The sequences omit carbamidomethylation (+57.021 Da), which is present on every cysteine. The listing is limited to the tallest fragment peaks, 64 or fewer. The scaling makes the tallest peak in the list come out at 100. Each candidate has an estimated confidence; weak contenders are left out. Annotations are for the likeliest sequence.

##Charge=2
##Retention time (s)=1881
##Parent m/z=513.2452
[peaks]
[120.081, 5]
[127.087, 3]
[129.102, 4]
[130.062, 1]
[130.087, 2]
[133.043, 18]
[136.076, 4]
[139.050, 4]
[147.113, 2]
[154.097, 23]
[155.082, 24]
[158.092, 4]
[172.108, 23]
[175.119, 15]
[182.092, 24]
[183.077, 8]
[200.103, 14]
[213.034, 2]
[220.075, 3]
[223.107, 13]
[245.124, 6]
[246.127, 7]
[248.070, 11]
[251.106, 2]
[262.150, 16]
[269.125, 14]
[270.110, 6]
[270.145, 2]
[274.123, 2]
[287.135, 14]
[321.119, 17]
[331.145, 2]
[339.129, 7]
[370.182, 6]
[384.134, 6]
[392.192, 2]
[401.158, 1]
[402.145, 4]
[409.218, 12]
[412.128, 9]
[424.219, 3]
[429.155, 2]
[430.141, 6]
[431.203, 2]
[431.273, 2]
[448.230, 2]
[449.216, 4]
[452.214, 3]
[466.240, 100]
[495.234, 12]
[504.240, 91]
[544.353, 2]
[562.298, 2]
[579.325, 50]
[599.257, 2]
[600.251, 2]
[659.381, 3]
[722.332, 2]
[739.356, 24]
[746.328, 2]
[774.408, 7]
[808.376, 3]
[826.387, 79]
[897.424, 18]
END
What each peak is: 175.119 -> y1 +R, 262.150 -> y2 +S, 409.218 -> y3 +F, 466.240 -> y4 +G, 579.325 -> y5 +L, 739.356 -> y6 +C, 370.182 -> y6 2+, 826.387 -> y7 +S, 897.424 -> y8 +A, 449.216 -> y8 2+, 200.103 -> b2 +QA, 287.135 -> b3 +S, 158.092 -> y1-NH3, 245.124 -> y2-NH3, 392.192 -> y3-NH3, 448.230 -> y4-H2O, 562.298 -> y5-NH3, 722.332 -> y6-NH3, 808.376 -> y7-H2O, 182.092 -> b2-H2O, 183.077 -> b2-NH3, 269.125 -> b3-H2O, 270.110 -> b3-NH3, 429.155 -> b4-H2O, 430.141 -> b4-NH3, 599.257 -> b6-H2O, 746.328 -> b7-H2O, 172.108 -> a2, 504.240 -> precursor-H2O 2+, 220.075 -> internal-SC-CO, 246.127 -> internal-CL-CO, 248.070 -> internal-SC, 274.123 -> internal-CL, 331.145 -> internal-CLG, 120.081 -> imm F, 133.043 -> imm C(cam)
Hits:
#1 QASCLGFSR [0.99]
Modified residues: only the fixed ones
Precursor mass error: -0.2 ppm
Intensity explained: 78%
Bonds covered: 8 of 8
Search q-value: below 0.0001
Neutral mass: 1024.476 Da

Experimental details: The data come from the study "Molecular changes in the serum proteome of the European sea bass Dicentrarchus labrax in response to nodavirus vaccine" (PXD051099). Taxon: Dicentrarchus labrax. Recorded for this sample: material: blood serum. Protein cleavage by trypsin. Recorded on Orbitrap Exploris 480.